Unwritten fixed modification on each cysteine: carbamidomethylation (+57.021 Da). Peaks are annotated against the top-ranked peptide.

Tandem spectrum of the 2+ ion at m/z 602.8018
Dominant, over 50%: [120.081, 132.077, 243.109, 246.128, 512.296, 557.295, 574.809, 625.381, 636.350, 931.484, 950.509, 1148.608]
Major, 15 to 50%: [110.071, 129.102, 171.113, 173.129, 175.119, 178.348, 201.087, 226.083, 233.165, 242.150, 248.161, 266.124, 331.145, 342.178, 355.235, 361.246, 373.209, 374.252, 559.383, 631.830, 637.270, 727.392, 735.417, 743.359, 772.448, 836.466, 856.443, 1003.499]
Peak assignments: 120.081 is immonium F, 129.102 is y1-18, 246.128 is a2, 331.145 is b3, 727.392 is y5, 931.484 is y7
Interpretation: CLGFFYNRK, probability 90%
Modified residues: only the fixed ones; Elemental formula: C56H81N15O13S; Calculated mass: 1203.5859 Da; Mass error: +2.6 ppm; Matched intensity: 17%; Cleavages seen: 3 of 8; Neutral mass: 1203.589 Da; Residues whose order the peaks leave open: C1-L2, F5-K9
Apparently also in the isolation window: GAHEGQGLGNNFLSHIR, 3+, precursor 602.97. Ions: 175.119 is y1, 266.124 is b3, 512.296 is y4, 625.381 is y5, 637.270 is b7, 772.448 is y6

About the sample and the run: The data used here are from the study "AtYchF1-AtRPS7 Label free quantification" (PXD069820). The sample under study is from Arabidopsis thaliana. The sample: material: whole seedlings; time: 11 days old. Proteins were cut into peptides with trypsin. Spectra from Orbitrap Fusion Lumos, fragmentation method HCD.